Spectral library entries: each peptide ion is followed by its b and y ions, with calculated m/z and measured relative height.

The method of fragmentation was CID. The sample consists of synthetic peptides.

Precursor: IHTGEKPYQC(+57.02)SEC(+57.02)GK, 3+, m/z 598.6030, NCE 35
(251.150,20) "b(2)"; (333.682,4) "b(6)++"; (352.198,2) "b(3)"; (364.165,2) "y(3)"; (564.726,4) "y(9)++";
(580.240,2) "y(5)"; (628.774,2) "y(10)++"; (721.806,22) "y(12)++"; (740.270,2) "y(6)"; (763.410,22) "b(7)";
(772.329,100) "y(13)++"; (824.348,2) "b(14)++"; (1128.445,2) "y(9)"

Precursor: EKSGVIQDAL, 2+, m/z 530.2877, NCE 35
(203.139,10) "y(2)"; (258.145,8) "b(2)"; (318.166,21) "y(3)"; (345.177,2) "b(3)"; (371.708,10) "b(7)++";
(402.198,5) "b(4)"; (429.222,25) "b(8)++"; (446.225,93) "y(4)"; (464.740,100) "b(9)++"; (465.766,13) "y(9)++";
(501.267,25) "b(5)"; (559.309,52) "y(5)"; (614.351,25) "b(6)"; (658.377,5) "y(6)"; (715.398,7) "y(7)";
(742.409,18) "b(7)"; (802.430,39) "y(8)"; (857.436,13) "b(8)"; (928.473,25) "b(9)"; (930.525,5) "y(9)"

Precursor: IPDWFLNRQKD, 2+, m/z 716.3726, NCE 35
(262.140,3) "y(2)"; (326.171,10) "b(3)"; (390.198,3) "y(3)"; (460.751,3) "y(7)++"; (512.250,10) "b(4)";
(546.299,12) "y(4)"; (553.791,51) "y(8)++"; (585.806,12) "b(9)++"; (611.304,21) "y(9)++"; (649.854,100) "b(10)++";
(659.319,86) "b(5)"; (660.342,90) "y(5)"; (772.403,5) "b(6)"; (773.426,22) "y(6)"; (886.446,3) "b(7)";
(920.495,23) "y(7)"; (1042.547,8) "b(8)"; (1106.574,16) "y(8)"; (1170.605,12) "b(9)"; (1221.601,10) "y(9)";
(1318.654,3) "y(10)"

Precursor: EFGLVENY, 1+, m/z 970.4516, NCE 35
(296.124,12) "y(2)"; (334.140,6) "b(3)"; (425.167,20) "y(3)"; (447.224,27) "b(4)"; (524.235,43) "y(4)";
(546.292,100) "b(5)"; (637.319,10) "y(5)"; (675.335,90) "b(6)"; (694.341,39) "y(6)"; (789.378,88) "b(7)";
(841.409,10) "y(7)"

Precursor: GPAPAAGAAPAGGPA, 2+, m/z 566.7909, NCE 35
(187.108,9) "y(2)"; (226.119,6) "b(3)"; (244.129,3) "y(3)"; (301.151,6) "y(4)"; (323.171,1) "b(4)";
(372.188,2) "y(5)"; (394.208,57) "b(5)"; (465.246,53) "b(6)"; (469.241,81) "y(6)"; (522.267,31) "b(7)";
(540.278,100) "y(7)"; (593.304,82) "b(8)"; (611.315,7) "y(8)"; (664.341,83) "b(9)"; (668.336,56) "y(9)";
(739.373,64) "y(10)"; (761.394,2) "b(10)"; (832.431,12) "b(11)"; (889.453,5) "b(12)"; (907.463,23) "y(12)";
(946.474,19) "b(13)"

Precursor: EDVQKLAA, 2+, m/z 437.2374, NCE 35
(161.092,36) "y(2)"; (245.077,7) "b(2)"; (265.668,4) "y(5)++"; (274.176,11) "y(3)"; (315.203,14) "y(6)++";
(344.145,7) "b(3)"; (357.195,7) "b(6)++"; (372.716,4) "y(7)++"; (392.714,82) "b(7)++"; (402.271,100) "y(4)";
(472.204,7) "b(4)"; (530.330,29) "y(5)"; (600.299,4) "b(5)"; (629.398,11) "y(6)"; (713.383,18) "b(6)";
(784.420,11) "b(7)"